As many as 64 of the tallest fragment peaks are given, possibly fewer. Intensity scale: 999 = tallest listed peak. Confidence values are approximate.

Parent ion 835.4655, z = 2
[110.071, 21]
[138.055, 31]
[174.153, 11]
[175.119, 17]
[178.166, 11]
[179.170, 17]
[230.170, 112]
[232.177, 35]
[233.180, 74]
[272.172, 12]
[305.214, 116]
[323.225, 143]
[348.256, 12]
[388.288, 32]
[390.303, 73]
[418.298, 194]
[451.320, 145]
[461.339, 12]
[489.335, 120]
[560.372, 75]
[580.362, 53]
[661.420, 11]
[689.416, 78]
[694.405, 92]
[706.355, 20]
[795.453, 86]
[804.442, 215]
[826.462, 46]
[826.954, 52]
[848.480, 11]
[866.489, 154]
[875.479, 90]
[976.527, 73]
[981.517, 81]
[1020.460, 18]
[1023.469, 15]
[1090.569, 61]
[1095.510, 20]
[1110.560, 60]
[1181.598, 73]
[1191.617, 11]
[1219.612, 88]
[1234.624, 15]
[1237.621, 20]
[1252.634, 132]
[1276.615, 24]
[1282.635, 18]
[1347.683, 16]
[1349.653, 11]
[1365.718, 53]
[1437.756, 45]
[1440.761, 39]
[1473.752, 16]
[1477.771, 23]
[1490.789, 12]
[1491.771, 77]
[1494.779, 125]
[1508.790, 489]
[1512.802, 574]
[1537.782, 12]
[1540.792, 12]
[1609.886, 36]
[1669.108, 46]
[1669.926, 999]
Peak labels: y1+ = 451.32, y2+ = 580.36, y3+ = 694.41, y4+ = 795.45, y5+ = 866.49, y6+ = 981.52, y7+ = 1110.56, y8+ = 1181.60, y9+ = 1252.63, b1+ = 418.30, b2+ = 489.34, b3+ = 560.37, b4+ = 689.42, b5+ = 804.44, b6+ = 875.48, b7+ = 976.53, b8+ = 1090.57, b9+ = 1219.61, y5-H2O+ = 848.48, y9-H2O+ = 1234.62, a1+ = 390.30, a2+ = 461.34, a4+ = 661.42, a9+ = 1191.62, p-H2O++ = 826.46, p-NH3++ = 826.95, p+ = 1669.93, tag ion = 305.21
Top candidate: (tmtpro)-LAAEDATNEK(tmtpro) - 99%
PTMs: a TMTpro tag on the N-terminus and a TMTpro tag on K10; Chemical formula: C59[13C]14H122N14[15N]4O25; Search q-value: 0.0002; Neutral mass: 1668.916 Da; Stretches of unproven order: none

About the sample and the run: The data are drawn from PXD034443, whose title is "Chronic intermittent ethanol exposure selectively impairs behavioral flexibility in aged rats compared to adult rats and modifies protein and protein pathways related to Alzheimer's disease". Origin (species): Rattus norvegicus. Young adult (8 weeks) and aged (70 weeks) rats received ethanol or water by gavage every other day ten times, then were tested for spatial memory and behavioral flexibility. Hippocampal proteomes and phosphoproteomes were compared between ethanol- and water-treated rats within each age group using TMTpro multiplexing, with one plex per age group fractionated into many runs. Digestion: trypsin. Measured on Q Exactive HF.